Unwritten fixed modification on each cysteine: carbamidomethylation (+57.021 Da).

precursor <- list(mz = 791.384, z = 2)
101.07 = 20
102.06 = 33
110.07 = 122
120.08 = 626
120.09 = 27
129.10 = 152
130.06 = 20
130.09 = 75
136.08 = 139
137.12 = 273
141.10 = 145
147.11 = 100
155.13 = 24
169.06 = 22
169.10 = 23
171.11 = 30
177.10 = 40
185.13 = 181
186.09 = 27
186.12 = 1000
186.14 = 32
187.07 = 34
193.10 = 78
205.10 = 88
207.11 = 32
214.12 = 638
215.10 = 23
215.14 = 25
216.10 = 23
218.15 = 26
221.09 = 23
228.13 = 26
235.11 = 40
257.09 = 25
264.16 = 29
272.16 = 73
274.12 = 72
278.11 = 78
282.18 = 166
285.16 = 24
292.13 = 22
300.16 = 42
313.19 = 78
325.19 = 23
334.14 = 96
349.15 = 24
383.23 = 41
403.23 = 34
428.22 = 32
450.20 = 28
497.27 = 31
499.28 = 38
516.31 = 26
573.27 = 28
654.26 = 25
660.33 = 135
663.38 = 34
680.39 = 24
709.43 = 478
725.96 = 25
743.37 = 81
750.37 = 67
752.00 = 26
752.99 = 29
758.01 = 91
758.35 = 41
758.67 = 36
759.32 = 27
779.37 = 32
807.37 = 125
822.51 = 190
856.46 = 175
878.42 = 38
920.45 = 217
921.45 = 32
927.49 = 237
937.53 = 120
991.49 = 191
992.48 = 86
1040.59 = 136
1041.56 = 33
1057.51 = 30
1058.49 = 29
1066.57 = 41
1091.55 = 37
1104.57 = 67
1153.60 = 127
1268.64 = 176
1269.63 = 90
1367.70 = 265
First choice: GSFGELALM(+15.99)YNTPR(+10.01) - high, 99%
Modified residues: oxidation on M9 and a heavy SILAC label on R14
Molecular formula: C63[13C]6H106N14[15N]4O22S
Calculated monoisotopic mass: 1580.7532 Da
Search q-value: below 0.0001
Residues whose order the peaks leave open: G1-F3
Peak annotations: 120.08 = imm. F; 927.49 = y8-CH4SO; 920.45 = y7; 991.49 = y8; 185.13 = y1; 282.18 = y2; 136.08 = imm. Y; 660.33 = y5; 807.37 = y6; 334.14 = internal-FGE; 274.12 = b3-H2O; 1104.57 = y9; 300.16 = internal-GEL; 383.23 = y3; 102.06 = imm. E; 497.27 = y4; 573.27 = b6-H2O; 349.15 = b4; 292.13 = b3

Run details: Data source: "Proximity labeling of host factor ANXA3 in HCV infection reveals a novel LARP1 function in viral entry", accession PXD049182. Recorded for this sample: organism: Homo sapiens; hepatitis C virus; strain: Huh7.5; material: cell lysate streptavidin pull-down; extract: biotinylated proteins, streptavidin enrichment, in-gel trypsin digest. The protease here was trypsin. Which instrument and fragmentation? Q Exactive and HCD.